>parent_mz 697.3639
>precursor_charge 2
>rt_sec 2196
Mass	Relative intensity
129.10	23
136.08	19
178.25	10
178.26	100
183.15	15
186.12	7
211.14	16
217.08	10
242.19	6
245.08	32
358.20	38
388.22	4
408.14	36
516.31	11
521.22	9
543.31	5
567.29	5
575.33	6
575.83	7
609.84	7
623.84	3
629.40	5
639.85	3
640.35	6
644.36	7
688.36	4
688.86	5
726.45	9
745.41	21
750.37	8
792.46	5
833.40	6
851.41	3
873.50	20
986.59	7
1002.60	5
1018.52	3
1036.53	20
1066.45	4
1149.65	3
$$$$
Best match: DEYLKTTGKPIE
Posterior probability: 0.99
Mods: none
Elemental formula: C62H100N14O22
Precursor mass error: -0.3 ppm
Matched intensity: 64%
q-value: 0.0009
Protein: Annexin A6 (ANXA6, P08133)
Position in protein: 216-227
Protein's organism: Homo sapiens
Order not shown by the fragments: G8-K9
Fragment annotation:
y3 +PIE	358.20
y5 +GK	543.31
y6 +T	644.36
y7 +T	745.41
y8 +K	873.50
y9 +L	986.59
y10 +Y	1149.65
y10^2+	575.33
y11^2+ +E	639.85
b2 +DE	245.08
b3 +Y	408.14
b4 +L	521.22
b6 +KT	750.37
b7 +T	851.41
b9 +GK	1036.53
b10^2+ +P	567.29
b11^2+ +I	623.84
b7-H2O	833.40
b9-H2O	1018.52
a2	217.08
precursor-H2O^2+	688.36
int(PI-CO)	183.15
int(GK)	186.12
int(PI)	211.14
int(LK)	242.19
int(KTTG)	388.22
immonium Y	136.08
y10^2+ isotope	575.83
precursor-H2O^2+ isotope	688.86

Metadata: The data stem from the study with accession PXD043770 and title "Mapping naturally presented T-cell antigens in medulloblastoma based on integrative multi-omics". This sample is of Homo sapiens origin. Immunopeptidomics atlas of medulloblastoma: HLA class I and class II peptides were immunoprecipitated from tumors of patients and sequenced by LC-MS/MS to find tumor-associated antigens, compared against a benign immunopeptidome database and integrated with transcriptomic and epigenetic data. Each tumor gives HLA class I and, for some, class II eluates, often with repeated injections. Sample conditions: material: brain tumor tissue; clinical group: medulloblastoma; extract: HLA class II immunoprecipitation (Tü39 and L243). No protease was added before measurement. Setup: Orbitrap Fusion Lumos, HCD.